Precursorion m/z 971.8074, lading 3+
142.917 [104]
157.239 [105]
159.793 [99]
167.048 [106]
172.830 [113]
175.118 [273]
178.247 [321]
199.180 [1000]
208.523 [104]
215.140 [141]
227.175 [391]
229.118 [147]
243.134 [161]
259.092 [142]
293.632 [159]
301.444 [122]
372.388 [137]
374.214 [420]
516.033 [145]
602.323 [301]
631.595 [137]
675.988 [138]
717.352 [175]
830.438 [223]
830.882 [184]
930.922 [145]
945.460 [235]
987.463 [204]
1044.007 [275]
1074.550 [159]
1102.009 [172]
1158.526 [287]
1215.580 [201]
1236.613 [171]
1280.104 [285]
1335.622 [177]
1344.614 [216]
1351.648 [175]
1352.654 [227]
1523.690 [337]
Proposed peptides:
1. LIEELNDLLAEHGN[Deamidated]DYKDLDIDAQR - probable
Elemental formula: C125H197N33O47; Mass error: -1.2 ppm; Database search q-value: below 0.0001; From protein: Pyrophosphate--fructose 6-phosphate 1-phosphotransferase (pfp, A0A2M8TLD3); Residues: 319-343; Precursor neutral mass: 2912.400 Da; Order not shown by the fragments: E3-D7, A10-E11, G13-N14, Y16-K17, I21-D22, A23-Q24
Fragment ions: 175.118 [y1], 199.180 [a2], 215.140 [internal IE-CO], 227.175 [b2], 229.118 [internal DL], 243.134 [internal IE], 259.092 [internal EE], 374.214 [y3], 602.323 [y5], 717.352 [y6], 830.438 [y7], 830.882 [y14++], 930.922 [y16++], 945.460 [y8], 987.463 [y17++], 1044.007 [y18++], 1236.613 [y10], 1335.622 [y23-NH3++], 1351.648 [y11], 1352.654 [y11 13C], 1523.690 [y13]

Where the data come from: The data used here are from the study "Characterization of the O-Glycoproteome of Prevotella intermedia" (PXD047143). Derived from Prevotella intermedia ATCC 25611 = DSM 20706. Experimental condition: strain: ATCC 25611. The sample was digested using trypsin. These spectra were measured on Orbitrap Fusion Lumos.